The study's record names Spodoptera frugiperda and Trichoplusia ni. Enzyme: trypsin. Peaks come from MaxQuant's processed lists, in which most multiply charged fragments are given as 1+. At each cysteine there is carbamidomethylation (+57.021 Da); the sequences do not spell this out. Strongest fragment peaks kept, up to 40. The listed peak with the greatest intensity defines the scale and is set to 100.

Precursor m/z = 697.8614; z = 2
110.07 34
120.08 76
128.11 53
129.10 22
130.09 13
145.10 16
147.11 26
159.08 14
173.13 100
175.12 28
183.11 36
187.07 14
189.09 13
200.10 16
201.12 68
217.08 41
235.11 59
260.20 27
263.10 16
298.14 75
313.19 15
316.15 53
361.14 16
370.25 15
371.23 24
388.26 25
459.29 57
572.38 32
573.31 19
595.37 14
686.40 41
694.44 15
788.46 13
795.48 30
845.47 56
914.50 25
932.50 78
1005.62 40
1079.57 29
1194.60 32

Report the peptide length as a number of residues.
Residues: 13.

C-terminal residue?
K = lysine.

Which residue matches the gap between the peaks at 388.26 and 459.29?
Peak-to-peak difference 71.03; matches alanine (A), residue mass 71.04.

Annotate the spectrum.
y(1) +K 147.11; y(2) +L 260.20; y(3) +Q 388.26; y(4) +A 459.29; y(5) +I 572.38; y(7) +TD 788.46; y(8) +G 845.47; y(9) +S 932.50; y(10) +F 1079.57; y(11) +D 1194.60; b(2) +VT 201.12; b(3) +D 316.15; y(1)-H2O 129.10; y(1)-NH3 130.09; y(3)-H2O 370.25; y(3)-NH3 371.23; y(9)-H2O 914.50; b(2)-H2O 183.11; b(3)-H2O 298.14; a(2) 173.13; int. GT 159.08; int. TD-CO 189.09; int. AQ 200.10; int. TD 217.08; int. FS 235.11; int. DF 263.10; int. IAQ 313.19; int. SGTD 361.14; Imm-F 120.08

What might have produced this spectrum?
VTDFSGTDIAQLK
Match probability: 0.99

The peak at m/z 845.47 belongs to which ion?
The ion at m/z 845.47 is y(8), corresponding to the last 8 residues (GTDIAQLK), charge 1+.

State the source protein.
Heme oxygenase (LOC118279239, A0A9R0DVV3, Spodoptera frugiperda), residues 160 to 172.

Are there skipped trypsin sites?
Zero.

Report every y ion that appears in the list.
y1, y2, y3, y4, y5, y7, y8, y9, y10 and y11.